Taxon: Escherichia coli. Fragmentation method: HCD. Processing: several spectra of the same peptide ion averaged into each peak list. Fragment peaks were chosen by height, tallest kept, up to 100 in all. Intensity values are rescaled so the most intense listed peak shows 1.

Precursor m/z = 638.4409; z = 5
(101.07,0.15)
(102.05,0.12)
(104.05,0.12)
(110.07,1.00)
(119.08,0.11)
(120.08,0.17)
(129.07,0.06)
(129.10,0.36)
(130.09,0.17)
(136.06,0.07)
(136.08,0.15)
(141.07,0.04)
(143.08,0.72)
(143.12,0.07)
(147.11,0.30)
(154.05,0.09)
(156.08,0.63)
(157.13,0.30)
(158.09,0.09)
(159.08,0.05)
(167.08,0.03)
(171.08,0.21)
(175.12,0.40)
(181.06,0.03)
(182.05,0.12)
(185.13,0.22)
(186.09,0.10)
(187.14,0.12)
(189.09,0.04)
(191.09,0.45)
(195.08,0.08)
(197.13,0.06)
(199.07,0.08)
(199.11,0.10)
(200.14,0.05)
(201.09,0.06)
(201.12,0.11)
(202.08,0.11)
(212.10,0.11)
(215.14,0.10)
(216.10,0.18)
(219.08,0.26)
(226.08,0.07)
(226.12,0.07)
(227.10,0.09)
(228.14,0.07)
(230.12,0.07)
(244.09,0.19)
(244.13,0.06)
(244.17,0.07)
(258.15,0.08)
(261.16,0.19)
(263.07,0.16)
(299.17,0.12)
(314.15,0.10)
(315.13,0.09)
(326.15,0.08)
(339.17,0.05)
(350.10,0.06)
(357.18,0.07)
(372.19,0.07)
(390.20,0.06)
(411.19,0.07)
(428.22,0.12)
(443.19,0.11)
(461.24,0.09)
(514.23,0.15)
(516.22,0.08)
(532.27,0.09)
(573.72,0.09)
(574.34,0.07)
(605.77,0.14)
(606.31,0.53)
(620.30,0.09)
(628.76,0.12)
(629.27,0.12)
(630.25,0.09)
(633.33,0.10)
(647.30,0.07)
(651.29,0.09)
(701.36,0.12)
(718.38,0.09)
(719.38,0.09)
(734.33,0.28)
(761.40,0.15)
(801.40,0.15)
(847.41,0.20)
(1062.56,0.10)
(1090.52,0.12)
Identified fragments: 156.08: y1 +H; 314.15: y3 +SA; 443.19: y4 +E; 514.23: y5 +A; 651.29: y6 +H; 326.15: y6^2+; 219.08: b2 +SM; 191.09: a2; 350.10: internal-DM[+15.9949]S; 101.07: immonium Q; 102.05: immonium E; 104.05: immonium M; 110.07: immonium H
Candidate peptides: {"SMDMTQPEGEHSAHEGMEGM[+15.9949]DM[+15.9949]SHAESAH": "speculative, 10%", "SMDM[+15.9949]TQPEGEHSAHEGMEGM[+15.9949]DMSHAESAH": "speculative, 10%", "SMDM[+15.9949]TQPEGEHSAHEGMEGMDM[+15.9949]SHAESAH": "speculative, 5%", "SMDMTQPEGEHSAHEGM[+15.9949]EGMDM[+15.9949]SHAESAH": "speculative, 5%", "something else": "fair, 70%"}
Positional isomers that this scan does not fully resolve.